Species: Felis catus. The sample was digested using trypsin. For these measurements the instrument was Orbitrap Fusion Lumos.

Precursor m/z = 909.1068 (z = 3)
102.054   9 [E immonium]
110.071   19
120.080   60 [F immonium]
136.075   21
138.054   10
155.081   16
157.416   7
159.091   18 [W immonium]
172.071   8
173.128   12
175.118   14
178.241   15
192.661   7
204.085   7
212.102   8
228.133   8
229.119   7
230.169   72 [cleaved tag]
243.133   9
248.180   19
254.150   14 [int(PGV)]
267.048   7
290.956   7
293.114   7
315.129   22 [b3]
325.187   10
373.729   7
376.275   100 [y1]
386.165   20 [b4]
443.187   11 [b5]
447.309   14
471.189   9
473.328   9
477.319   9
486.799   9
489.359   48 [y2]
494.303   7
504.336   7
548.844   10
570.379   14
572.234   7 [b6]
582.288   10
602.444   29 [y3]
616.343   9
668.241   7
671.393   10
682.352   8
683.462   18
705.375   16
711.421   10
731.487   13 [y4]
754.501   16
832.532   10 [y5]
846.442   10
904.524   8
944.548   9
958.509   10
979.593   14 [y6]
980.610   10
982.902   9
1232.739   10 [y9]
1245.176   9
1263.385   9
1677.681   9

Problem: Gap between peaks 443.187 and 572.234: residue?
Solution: A residue mass of 129.043, that of glutamate (E), matches the observed gap of 129.047.

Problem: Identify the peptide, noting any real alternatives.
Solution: {"(+42.01)-TGNAGEWC(+57.02)LMESDPGVFTELIK(+229.16)": "99%"}

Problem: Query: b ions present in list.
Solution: b3, b4, b5 and b6.

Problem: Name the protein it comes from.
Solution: Ubiquitin carboxyl-terminal hydrolase (UCHL5, A0ABI7Y4R4), residues 14 to 35.

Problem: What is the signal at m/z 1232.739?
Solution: m/z 1232.739 is labelled y9, which refers to the last 9 residues (PGVFTELIK), charge 1+.